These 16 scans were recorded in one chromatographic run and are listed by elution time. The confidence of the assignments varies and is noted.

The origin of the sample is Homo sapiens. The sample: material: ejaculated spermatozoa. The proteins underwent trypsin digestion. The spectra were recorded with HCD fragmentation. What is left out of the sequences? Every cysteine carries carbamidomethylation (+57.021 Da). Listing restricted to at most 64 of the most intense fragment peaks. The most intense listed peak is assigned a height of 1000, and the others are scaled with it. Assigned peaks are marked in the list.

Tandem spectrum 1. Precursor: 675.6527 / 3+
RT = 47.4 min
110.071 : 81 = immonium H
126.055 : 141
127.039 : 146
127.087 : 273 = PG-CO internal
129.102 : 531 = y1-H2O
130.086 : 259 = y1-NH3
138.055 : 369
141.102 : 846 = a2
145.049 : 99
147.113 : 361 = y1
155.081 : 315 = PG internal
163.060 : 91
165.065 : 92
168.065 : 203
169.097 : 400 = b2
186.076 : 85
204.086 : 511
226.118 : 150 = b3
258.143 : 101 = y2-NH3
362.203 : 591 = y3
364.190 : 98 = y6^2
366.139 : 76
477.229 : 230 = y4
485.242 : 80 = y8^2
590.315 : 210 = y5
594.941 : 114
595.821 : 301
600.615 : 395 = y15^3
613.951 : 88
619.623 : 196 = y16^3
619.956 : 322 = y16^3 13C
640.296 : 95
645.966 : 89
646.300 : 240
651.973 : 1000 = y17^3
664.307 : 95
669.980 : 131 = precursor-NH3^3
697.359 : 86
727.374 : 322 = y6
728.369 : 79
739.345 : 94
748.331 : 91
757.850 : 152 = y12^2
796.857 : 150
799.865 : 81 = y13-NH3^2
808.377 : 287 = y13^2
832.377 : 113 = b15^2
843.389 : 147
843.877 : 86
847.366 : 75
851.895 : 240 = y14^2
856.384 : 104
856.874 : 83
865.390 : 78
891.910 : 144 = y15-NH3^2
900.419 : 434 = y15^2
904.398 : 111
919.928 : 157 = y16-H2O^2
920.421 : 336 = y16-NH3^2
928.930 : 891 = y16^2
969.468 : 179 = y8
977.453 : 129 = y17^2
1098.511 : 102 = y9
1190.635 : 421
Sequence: APGPSTCQKENQHLDSQK, 99%
Precursor error: -0.9 ppm; Intensity explained: 70%; Precursor neutral mass: 2023.936 Da

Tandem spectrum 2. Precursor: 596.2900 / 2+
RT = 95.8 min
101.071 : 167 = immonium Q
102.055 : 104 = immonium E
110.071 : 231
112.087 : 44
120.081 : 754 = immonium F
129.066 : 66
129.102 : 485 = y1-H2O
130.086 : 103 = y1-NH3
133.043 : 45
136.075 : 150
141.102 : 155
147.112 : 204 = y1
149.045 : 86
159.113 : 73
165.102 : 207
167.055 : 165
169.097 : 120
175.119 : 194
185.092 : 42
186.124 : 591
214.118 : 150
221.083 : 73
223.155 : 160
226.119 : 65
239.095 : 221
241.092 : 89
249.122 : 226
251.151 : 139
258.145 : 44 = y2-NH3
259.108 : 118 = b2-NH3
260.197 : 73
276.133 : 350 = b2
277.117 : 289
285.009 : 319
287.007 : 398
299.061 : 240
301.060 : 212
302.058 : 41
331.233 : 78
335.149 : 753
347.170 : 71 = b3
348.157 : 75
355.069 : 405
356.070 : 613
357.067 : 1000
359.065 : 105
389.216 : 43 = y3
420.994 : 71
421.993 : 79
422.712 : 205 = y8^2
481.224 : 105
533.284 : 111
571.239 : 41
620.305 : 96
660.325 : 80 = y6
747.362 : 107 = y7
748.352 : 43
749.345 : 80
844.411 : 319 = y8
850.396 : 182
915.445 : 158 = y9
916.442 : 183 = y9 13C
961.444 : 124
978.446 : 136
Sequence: FQAPSAEANQK with an M+1 precursor, 85%
Intensity explained: 28%; Precursor neutral mass: 1190.565 Da (M+1 peak)

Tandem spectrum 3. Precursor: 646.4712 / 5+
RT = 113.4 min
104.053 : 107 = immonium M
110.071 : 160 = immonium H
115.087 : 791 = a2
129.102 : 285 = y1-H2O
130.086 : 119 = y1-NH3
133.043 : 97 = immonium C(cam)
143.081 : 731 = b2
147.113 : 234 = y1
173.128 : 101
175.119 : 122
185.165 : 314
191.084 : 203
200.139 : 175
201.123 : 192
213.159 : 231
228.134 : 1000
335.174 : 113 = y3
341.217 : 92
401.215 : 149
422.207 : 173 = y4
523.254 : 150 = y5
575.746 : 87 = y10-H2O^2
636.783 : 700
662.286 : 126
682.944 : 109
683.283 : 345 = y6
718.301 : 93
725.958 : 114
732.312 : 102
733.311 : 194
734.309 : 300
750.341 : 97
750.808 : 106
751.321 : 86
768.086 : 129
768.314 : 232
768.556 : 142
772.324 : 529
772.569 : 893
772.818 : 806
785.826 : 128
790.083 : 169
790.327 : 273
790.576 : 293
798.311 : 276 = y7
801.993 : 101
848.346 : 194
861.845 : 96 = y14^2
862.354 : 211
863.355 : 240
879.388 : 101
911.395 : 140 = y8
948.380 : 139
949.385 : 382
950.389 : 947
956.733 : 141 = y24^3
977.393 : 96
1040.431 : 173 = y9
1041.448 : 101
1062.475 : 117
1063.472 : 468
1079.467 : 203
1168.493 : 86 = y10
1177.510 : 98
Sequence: AASMSN[+0.9840]RSDKAEEQCQEHQELDCTSGMK, 40%; else AASMSNRSDKAEEQ[+0.9840]CQEHQELDCTSGMK, 40%
Precursor neutral mass: 3227.320 Da

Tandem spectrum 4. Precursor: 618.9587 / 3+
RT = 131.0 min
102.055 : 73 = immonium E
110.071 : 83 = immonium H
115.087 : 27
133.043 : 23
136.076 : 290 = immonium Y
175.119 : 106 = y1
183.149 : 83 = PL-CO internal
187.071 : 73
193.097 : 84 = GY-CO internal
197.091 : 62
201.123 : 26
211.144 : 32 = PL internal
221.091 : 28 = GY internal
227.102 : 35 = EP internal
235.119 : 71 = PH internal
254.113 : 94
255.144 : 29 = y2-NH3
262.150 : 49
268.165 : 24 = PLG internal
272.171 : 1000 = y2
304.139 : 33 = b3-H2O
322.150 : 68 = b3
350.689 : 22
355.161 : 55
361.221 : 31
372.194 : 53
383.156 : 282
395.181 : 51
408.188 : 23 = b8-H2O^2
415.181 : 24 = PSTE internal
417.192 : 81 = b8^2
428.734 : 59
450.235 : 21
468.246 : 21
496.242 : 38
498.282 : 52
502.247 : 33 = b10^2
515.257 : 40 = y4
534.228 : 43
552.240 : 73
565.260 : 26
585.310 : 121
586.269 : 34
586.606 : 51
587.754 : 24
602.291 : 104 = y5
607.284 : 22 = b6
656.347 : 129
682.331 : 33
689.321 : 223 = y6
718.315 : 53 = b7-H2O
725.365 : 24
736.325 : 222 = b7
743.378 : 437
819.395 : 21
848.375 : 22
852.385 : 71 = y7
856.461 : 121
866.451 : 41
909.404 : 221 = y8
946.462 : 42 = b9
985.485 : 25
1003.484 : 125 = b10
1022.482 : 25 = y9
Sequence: SPHPSTEPLGYSSQDPR, 99%
Precursor error: -0.1 ppm; Intensity explained: 60%; Precursor neutral mass: 1853.854 Da

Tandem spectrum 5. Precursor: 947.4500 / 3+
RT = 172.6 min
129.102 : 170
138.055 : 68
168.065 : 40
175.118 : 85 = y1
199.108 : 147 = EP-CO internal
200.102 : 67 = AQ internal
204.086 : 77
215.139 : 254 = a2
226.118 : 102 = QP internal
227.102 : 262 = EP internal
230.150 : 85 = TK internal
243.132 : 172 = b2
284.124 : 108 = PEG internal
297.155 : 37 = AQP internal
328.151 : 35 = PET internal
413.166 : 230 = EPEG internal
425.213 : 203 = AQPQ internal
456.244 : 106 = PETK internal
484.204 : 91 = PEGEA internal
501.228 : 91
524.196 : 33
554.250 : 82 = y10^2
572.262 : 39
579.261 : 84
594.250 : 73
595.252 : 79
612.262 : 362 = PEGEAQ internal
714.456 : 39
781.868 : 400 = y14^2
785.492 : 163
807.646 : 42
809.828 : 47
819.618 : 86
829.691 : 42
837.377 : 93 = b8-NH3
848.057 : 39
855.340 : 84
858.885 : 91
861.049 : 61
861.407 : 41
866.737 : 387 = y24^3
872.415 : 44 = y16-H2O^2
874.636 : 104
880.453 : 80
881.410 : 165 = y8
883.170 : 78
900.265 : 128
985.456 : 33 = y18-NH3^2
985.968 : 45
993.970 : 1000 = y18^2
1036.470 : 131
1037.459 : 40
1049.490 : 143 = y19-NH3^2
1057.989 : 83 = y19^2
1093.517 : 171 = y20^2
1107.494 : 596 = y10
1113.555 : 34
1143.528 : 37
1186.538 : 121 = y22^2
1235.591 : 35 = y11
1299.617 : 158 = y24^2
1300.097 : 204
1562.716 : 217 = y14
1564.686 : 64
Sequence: LEPEGEAQPQAQPETKPEGTAMQMSR, 90%
Precursor error: +5.8 ppm; Intensity explained: 71%; Precursor neutral mass: 2839.328 Da

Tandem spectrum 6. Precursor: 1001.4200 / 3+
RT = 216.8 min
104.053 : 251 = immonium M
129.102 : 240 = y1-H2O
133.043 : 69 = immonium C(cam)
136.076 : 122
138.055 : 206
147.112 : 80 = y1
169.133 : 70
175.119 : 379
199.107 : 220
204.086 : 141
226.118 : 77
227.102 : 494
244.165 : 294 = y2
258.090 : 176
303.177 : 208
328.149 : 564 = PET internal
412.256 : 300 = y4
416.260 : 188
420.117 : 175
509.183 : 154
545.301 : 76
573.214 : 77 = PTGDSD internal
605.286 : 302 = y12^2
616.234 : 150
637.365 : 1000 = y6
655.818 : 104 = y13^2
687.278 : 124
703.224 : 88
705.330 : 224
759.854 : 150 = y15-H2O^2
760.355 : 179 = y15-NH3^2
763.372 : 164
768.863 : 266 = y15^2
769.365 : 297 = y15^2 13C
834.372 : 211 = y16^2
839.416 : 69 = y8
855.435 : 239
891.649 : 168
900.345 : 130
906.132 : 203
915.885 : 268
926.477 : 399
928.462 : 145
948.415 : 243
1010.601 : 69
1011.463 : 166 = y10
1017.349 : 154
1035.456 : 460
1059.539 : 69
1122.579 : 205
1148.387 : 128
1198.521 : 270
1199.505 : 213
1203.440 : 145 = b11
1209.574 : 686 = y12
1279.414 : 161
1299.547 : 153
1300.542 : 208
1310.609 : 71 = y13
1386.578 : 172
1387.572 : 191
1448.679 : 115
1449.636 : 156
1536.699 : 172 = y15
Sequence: SVPCDSNEANEMMPETPTGDSDPQPAPK with an M+1 precursor, 80%
Precursor neutral mass: 3001.238 Da (M+1 peak)

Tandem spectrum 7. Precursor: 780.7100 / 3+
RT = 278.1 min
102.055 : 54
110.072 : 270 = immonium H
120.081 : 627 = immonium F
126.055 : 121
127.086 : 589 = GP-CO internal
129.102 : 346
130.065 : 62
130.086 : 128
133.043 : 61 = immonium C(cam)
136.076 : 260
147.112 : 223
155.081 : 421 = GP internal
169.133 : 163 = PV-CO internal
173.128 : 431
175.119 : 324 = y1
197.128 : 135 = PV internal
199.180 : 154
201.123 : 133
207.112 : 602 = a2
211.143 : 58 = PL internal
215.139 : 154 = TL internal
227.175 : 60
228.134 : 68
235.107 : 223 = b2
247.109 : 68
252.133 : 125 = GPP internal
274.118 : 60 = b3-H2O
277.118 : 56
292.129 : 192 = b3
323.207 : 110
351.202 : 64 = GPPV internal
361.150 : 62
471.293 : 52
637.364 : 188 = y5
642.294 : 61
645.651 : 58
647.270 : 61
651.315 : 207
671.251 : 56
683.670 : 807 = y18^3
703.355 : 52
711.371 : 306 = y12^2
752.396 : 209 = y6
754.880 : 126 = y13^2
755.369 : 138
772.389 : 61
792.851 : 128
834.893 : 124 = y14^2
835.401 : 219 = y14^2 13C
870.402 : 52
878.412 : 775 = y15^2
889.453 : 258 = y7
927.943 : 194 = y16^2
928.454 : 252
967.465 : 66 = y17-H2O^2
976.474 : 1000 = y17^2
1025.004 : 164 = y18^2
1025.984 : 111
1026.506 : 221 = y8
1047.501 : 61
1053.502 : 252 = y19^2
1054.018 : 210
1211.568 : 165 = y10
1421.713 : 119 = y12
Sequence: SFGPPVSCSPLGQHHDTTLFR, 99%
Precursor error: -1.5 ppm; Intensity explained: 70%; Precursor neutral mass: 2339.108 Da

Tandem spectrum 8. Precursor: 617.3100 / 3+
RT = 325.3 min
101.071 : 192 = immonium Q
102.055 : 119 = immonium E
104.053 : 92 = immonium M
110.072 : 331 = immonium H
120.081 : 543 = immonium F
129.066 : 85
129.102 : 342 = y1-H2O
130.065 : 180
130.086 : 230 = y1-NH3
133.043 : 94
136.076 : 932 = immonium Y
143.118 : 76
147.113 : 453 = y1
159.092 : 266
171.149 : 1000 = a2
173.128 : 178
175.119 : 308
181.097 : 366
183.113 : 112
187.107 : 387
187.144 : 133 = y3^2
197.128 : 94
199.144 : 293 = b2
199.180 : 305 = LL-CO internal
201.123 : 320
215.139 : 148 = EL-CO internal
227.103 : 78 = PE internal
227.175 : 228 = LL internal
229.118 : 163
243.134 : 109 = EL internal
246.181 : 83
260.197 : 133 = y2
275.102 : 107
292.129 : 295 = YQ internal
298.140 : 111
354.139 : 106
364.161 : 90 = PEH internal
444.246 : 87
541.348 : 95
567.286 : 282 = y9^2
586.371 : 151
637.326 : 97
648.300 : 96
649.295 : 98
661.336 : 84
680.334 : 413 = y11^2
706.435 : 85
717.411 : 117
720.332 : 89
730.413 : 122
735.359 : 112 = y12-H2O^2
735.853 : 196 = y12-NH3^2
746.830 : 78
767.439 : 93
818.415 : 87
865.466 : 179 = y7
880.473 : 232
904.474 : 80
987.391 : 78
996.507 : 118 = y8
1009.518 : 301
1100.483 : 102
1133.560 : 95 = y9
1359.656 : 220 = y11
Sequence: VVYQPEHMSFEELLK with an M+1 precursor, 85%
Intensity explained: 60%; Precursor neutral mass: 1848.908 Da (M+1 peak)

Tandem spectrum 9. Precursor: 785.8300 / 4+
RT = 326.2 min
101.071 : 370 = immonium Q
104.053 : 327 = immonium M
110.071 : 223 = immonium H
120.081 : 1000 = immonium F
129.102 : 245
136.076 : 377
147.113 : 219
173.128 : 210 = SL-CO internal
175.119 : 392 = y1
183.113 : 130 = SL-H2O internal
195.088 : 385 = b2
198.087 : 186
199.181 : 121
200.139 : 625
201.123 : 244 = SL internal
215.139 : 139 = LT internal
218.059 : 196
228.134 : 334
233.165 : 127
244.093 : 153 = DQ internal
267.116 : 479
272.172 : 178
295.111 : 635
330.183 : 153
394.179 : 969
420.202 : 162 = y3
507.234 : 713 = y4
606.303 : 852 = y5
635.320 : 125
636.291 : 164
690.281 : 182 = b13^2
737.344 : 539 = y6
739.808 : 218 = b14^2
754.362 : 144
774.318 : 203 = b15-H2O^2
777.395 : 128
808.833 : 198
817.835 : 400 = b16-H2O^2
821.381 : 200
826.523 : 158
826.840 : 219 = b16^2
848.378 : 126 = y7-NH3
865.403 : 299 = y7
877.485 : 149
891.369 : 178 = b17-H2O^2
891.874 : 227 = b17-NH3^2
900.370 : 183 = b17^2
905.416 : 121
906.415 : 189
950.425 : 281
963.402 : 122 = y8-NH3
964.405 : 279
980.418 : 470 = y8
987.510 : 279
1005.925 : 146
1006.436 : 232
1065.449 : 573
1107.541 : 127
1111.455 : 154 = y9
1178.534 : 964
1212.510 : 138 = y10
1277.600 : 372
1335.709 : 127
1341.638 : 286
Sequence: GHNDGEDSLTHTDVSSFQ[+0.9840]TMDQMVSNMR, 65%; else GHNDGEDSLTHTDVSSFQTMDQMVSNMR with an M+1 precursor, 35%
Precursor neutral mass: 3139.291 Da

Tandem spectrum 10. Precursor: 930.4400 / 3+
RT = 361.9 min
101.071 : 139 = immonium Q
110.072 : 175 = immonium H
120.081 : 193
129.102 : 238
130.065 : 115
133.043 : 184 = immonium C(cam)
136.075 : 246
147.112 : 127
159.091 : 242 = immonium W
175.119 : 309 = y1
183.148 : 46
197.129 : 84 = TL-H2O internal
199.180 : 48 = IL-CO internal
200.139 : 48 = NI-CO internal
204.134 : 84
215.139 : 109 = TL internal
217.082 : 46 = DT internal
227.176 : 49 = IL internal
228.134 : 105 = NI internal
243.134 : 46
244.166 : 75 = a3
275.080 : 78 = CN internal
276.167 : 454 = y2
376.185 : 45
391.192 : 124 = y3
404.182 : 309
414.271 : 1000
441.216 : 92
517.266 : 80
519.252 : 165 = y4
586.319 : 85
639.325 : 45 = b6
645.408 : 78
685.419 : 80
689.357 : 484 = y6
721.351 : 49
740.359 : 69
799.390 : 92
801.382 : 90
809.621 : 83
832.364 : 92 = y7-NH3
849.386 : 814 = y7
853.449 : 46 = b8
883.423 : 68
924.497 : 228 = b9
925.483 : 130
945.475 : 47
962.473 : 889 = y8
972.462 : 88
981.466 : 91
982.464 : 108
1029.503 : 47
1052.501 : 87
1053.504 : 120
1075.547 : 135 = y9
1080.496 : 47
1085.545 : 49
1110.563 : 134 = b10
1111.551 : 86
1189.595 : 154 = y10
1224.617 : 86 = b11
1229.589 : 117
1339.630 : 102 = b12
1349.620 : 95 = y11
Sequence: LGTMVHTLAWNDTCNILCGLQDTR, 98%
Precursor error: -4.1 ppm; Intensity explained: 57%; Precursor neutral mass: 2788.298 Da

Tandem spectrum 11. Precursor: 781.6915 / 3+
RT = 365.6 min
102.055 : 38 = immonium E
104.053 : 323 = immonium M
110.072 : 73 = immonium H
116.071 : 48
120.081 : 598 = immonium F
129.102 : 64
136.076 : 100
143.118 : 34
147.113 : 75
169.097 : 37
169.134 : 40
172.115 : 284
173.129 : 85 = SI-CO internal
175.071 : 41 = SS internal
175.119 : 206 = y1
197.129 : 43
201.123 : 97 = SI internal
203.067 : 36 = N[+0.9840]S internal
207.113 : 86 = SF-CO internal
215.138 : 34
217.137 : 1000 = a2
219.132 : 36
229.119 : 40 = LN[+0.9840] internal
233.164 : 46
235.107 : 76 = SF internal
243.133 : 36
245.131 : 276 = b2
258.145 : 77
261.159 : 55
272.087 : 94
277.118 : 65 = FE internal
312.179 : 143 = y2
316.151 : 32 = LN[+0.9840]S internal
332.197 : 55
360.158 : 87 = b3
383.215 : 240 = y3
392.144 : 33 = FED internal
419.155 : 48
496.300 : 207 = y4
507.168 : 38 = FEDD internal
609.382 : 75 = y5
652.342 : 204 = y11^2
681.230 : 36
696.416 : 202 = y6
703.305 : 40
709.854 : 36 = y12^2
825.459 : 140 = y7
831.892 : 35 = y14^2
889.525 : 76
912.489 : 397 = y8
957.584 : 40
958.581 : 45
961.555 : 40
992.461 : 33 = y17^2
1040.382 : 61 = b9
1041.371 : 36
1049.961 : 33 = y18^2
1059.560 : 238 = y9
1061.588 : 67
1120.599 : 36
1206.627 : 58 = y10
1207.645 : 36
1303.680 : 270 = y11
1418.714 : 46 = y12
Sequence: MLN[+0.9840]SSFEDDPFFSESILAHR, 99%
Precursor error: +0.1 ppm; Intensity explained: 77%; Precursor neutral mass: 2342.053 Da

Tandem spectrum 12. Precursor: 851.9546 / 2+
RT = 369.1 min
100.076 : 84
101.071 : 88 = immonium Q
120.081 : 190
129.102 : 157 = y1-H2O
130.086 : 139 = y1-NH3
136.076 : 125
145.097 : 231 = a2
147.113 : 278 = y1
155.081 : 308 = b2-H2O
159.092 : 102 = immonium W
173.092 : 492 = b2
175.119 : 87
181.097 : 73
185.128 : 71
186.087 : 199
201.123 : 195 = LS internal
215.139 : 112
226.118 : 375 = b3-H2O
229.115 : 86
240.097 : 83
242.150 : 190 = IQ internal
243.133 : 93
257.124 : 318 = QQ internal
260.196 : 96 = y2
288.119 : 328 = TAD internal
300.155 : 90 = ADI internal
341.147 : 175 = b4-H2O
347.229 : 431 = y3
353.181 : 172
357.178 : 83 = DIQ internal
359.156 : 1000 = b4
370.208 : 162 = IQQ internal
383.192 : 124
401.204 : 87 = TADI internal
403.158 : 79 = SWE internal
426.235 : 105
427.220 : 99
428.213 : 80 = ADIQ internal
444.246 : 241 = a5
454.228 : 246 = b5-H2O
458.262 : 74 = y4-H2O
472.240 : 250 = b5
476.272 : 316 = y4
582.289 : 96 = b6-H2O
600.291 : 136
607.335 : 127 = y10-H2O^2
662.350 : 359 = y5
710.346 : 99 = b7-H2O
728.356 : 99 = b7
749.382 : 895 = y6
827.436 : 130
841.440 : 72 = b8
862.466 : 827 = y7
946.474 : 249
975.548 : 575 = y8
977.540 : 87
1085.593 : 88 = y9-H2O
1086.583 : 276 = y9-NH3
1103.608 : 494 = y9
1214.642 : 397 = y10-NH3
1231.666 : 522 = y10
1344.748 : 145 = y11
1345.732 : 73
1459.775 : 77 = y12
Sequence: ATADIQQLLSWESLK, 99%
Precursor error: +0.5 ppm; Intensity explained: 83%; Precursor neutral mass: 1701.895 Da

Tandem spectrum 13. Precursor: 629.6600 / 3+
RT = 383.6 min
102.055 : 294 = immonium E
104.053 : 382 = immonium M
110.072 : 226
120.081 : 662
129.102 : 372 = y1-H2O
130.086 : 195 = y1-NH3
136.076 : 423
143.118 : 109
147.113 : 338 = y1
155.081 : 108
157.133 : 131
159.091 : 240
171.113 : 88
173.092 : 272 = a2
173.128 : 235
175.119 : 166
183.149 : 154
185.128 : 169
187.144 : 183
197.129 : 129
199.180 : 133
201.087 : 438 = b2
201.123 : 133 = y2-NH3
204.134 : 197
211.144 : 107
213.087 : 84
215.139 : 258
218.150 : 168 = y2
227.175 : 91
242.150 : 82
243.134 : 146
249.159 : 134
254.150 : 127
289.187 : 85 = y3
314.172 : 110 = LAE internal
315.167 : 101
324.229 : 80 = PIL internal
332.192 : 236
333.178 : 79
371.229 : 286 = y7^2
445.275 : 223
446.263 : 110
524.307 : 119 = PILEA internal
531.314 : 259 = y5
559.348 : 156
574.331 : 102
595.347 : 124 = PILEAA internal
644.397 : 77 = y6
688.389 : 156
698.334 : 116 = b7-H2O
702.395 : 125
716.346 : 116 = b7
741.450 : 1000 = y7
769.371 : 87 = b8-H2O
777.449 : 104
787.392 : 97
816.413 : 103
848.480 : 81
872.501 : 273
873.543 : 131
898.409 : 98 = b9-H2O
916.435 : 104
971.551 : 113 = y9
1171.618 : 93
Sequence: AEAETTLAEVMPILEAAK, 90%
Precursor error: -6.6 ppm; Intensity explained: 44%; Precursor neutral mass: 1885.958 Da

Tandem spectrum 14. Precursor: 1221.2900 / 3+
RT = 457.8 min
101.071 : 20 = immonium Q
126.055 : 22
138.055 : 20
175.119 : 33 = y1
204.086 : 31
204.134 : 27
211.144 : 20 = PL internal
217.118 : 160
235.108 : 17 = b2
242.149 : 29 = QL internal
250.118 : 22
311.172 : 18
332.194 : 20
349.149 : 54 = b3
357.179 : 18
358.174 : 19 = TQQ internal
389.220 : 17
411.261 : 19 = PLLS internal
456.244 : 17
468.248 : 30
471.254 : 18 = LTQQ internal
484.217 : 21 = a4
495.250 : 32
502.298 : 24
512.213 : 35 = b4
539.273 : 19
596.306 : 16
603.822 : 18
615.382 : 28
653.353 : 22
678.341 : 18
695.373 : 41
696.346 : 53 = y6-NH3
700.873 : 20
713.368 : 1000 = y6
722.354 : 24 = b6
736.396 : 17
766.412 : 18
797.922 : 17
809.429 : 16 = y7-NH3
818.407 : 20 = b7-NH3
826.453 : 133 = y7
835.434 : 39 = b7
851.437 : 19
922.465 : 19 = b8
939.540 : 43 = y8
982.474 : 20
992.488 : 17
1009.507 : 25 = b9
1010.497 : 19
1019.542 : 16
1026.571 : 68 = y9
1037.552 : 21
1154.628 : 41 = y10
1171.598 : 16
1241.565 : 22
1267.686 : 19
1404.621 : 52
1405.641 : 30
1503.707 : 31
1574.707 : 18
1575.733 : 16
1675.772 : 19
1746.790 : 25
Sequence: SFNYPLLSSPGDQFEIQ[+0.9840]LTQQLQSLIPNNNVR, 20%; else SFNYPLLSSPGDQFEIQLTQ[+0.9840]QLQSLIPNNNVR, 20%; else SFNYPLLSSPGDQ[+0.9840]FEIQLTQQLQSLIPNNNVR, 20%; else SFNYPLLSSPGDQFEIQLTQQ[+0.9840]LQSLIPNNNVR, 20%
Precursor neutral mass: 3660.848 Da

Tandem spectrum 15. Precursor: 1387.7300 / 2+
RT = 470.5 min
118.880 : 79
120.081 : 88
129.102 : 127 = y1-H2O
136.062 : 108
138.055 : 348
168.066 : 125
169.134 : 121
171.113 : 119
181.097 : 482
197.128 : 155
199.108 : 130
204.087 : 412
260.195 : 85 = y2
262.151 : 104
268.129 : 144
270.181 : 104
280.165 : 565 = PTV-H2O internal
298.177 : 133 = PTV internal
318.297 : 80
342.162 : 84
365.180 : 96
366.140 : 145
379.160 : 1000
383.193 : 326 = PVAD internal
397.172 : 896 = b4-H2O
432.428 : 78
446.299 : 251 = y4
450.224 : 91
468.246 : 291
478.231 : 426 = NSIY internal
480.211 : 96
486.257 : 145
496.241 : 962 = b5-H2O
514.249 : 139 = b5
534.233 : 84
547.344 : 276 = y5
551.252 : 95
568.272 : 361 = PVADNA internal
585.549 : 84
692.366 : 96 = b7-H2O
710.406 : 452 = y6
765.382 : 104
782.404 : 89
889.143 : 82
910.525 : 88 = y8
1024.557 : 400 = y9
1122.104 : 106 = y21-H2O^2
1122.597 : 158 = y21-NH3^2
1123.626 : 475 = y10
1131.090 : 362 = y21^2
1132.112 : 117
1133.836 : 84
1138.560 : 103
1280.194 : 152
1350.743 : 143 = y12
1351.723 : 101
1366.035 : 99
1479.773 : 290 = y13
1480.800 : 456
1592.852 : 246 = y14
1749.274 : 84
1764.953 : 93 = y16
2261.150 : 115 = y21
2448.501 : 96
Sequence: ESPTVPVADNATIENIVNSIYTSVLK, 90%
Precursor error: +2.5 ppm; Intensity explained: 54%; Precursor neutral mass: 2773.445 Da

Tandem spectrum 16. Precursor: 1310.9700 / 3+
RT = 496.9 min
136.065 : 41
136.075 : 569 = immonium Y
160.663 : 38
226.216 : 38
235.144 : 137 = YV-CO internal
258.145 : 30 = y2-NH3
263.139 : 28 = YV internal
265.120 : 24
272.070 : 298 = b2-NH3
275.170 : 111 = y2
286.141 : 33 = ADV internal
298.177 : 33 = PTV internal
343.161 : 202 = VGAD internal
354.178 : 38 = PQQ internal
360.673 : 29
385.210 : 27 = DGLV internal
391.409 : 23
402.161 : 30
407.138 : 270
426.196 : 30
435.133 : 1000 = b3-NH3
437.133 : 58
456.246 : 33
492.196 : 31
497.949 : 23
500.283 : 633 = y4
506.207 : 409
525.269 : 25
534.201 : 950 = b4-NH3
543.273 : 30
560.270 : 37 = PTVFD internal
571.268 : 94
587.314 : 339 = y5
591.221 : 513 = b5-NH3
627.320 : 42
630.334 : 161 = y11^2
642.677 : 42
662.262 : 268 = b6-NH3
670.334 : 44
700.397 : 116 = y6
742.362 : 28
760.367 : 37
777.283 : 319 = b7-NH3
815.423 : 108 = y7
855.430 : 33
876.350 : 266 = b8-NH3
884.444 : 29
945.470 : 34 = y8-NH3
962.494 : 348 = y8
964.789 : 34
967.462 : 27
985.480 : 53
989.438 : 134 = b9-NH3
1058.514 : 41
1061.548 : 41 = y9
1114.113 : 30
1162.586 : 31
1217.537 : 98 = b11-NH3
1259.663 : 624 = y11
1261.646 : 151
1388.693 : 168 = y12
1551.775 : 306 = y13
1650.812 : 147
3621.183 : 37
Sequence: CQYVGADVLDLAETMVASADGLVYEPTVFDLSPQQK with an M+1 precursor, 65%; else Q[+0.9840]CYVGADVLDLAETMVASADGLVYEPTVFDLSPQQK, 25%
Precursor neutral mass: 3929.888 Da (M+1 peak)